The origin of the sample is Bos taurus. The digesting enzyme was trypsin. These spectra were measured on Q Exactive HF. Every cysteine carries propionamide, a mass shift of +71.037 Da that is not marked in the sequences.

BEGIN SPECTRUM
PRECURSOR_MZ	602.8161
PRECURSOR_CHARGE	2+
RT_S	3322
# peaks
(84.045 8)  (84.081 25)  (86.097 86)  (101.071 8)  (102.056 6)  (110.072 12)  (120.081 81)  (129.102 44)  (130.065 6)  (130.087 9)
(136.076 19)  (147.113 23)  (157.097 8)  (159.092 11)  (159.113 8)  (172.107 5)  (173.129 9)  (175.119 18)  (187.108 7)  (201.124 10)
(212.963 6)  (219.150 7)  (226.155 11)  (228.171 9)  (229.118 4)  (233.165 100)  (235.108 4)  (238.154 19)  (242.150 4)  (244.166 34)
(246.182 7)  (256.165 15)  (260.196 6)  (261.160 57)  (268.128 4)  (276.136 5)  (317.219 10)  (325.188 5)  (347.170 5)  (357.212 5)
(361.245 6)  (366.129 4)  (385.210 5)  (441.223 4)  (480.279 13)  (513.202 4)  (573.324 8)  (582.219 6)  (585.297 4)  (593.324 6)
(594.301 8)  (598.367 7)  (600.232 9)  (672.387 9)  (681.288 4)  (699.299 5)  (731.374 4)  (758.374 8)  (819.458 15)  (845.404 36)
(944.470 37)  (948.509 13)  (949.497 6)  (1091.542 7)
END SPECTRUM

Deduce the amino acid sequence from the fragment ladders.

Precursor m/z = 602.8161, charge = 2+, neutral mass = 1203.618 Da.

y-ion ladder, read starting at the C-terminus, from H2O plus a proton (19.018):
y1 147.113: +128.095 = K
y2 246.182: +99.069 = V
y3 317.219: +71.037 = A
y4 480.279: +163.060 = Y
y6 758.374: +278.095 = a gap that may be D + Y, or F + M, or M + M(+15.99) (this step gives no order)
y7 845.404: +87.030 = S
y8 944.470: +99.066 = V
y9 1091.542: +147.072 = F
What remains between the final y ion and the whole peptide (MH+)? 113.08 = L/I

Reading, N- to C-terminus: LFVS[278.095]YAVK (unresolved stretches are given as masses). Read L as L or I.

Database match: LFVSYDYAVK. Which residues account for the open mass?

YD accounts for the 278.095 gap (calc. 278.090).
The peptide's calculated mass is 1203.618 Da.

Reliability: 99%
Peak annotations:
| m/z | ion |
|---|---|
| 147.113 | y1 |
| 246.182 | y2 |
| 317.219 | y3 |
| 480.279 | y4 |
| 758.374 | y6 |
| 845.404 | y7 |
| 944.470 | y8 |
| 1091.542 | y9 |
| 261.160 | b2 |
| 129.102 | y1-H2O |
| 130.087 | y1-NH3 |
| 228.171 | y2-H2O |
| 233.165 | a2 |
| 594.301 | precursor-NH3++ |
| 159.113 | int VS-CO |
| 187.108 | int VS |
| 235.108 | int YA |
| 366.129 | int SYD |
| 513.202 | int YDYA |
| 84.081 | imm K-NH3 |
| 86.097 | imm L/I |
| 120.081 | imm F |
| 136.076 | imm Y |